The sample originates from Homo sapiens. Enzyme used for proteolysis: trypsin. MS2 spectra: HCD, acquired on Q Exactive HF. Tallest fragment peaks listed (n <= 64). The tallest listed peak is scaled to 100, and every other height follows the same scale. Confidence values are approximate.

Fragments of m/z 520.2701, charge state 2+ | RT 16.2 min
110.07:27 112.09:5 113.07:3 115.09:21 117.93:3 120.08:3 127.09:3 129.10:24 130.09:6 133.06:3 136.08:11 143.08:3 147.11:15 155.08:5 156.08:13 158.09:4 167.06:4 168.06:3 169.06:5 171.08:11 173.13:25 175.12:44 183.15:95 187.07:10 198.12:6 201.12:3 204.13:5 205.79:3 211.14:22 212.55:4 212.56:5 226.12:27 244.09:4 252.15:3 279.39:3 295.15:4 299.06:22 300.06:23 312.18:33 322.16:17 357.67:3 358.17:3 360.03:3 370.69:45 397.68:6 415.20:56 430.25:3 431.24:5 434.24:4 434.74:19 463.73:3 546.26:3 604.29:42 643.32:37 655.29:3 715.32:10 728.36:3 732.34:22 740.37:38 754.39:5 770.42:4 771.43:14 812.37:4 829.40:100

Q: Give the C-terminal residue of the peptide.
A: R = arginine.

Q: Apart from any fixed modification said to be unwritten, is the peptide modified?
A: No.

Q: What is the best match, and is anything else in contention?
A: PLPQYEHR
Confidence: 0.98

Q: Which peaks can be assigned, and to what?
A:
175.12	y1
312.18	y2
604.29	y4
732.34	y5
829.40	y6
415.20	y6^2+
211.14	b2
728.36	b6
158.09	y1-17
295.15	y2-17
715.32	y5-17
357.67	y5-18^2+
358.17	y5-17^2+
812.37	y6-17
183.15	a2
198.12	internal PQ-28
226.12	internal PQ
110.07	immonium H
112.09	immonium R-17
136.08	immonium Y

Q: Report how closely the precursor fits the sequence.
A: By calculation the m/z is 520.2696, which means an error of +0.9 ppm.

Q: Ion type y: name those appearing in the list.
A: y1, y2, y4, y5 and y6.